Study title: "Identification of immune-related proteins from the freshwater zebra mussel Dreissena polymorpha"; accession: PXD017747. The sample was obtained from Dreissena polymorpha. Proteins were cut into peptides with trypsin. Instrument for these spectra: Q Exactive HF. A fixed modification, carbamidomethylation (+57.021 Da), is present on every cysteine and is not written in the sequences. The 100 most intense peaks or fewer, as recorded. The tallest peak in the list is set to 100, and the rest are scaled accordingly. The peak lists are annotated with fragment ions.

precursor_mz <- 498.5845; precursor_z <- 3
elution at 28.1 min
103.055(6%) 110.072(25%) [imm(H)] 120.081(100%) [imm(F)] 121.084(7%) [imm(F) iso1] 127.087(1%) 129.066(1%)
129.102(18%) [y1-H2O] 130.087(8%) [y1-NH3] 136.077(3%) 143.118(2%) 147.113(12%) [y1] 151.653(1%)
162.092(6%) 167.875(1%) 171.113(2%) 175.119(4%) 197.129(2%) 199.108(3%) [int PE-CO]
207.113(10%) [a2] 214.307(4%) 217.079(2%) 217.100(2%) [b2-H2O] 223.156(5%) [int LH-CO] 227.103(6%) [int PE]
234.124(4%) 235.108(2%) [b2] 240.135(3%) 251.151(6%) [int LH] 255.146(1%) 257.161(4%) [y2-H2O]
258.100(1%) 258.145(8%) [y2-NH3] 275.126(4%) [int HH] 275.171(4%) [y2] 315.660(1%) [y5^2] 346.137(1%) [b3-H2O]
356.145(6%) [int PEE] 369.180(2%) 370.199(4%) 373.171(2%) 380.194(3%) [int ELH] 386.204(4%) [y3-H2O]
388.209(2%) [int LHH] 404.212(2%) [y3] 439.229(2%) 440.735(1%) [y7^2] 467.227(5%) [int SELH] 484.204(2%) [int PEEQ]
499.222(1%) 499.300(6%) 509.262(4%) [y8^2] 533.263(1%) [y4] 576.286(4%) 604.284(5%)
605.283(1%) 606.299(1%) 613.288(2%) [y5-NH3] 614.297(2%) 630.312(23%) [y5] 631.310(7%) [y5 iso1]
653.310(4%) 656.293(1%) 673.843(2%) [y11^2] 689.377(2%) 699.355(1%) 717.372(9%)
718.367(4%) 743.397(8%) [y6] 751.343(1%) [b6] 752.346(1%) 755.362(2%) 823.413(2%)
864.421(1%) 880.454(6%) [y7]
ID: FSELHHLPEEQK 99%
Calculated monoisotopic mass: 1492.7310 Da
Mass error: +0.4 ppm
Explained intensity: 75%
Precursor neutral mass: 1492.732 Da